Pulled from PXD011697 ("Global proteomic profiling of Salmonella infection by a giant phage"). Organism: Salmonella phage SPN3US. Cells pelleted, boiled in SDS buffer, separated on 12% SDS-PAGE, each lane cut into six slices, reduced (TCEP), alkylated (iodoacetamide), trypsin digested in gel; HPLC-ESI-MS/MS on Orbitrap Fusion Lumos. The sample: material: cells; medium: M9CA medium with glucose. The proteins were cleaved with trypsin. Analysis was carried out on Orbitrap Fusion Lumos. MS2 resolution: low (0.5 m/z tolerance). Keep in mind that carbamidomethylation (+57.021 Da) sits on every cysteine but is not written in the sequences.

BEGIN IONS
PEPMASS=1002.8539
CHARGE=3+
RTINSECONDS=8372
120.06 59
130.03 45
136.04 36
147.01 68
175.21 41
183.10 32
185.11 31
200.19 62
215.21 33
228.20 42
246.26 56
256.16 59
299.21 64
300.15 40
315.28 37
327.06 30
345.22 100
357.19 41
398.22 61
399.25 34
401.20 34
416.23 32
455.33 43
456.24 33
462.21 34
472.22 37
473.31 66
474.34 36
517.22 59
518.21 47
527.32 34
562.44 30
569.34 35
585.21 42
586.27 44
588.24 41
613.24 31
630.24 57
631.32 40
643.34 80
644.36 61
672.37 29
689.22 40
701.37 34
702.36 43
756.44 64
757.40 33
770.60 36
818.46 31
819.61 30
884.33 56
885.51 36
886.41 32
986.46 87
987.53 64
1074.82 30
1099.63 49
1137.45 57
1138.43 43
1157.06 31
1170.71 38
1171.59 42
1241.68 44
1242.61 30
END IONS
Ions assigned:
y1+ +K: 147.01
y2+ +V: 246.26
y3+ +V: 345.22
y4+ +Q: 473.31
y5+ +I: 586.27
y6+ +G: 643.34
y7+ +L: 756.44
y9+ +TE: 986.46
y10+ +L: 1099.63
y11+ +A: 1170.71
y12+ +A: 1241.68
b5+: 416.23
b7+ +CL: 689.22
b7-NH3+: 672.37
immonium F: 120.06
y7+ 13C: 757.40
y9+ 13C: 987.53
y12+ 13C: 1242.61
Hits:
* TTAAACLMTEAPSFANQAALTELGIQVVK [99%]
PTMs: only the fixed ones
Formula: C130H216N34O43S2
Calculated mass: 3005.5202 Da
Precursor mass error: +6.5 ppm
Bond coverage: 13 of 28
Precursor neutral mass: 3005.540 Da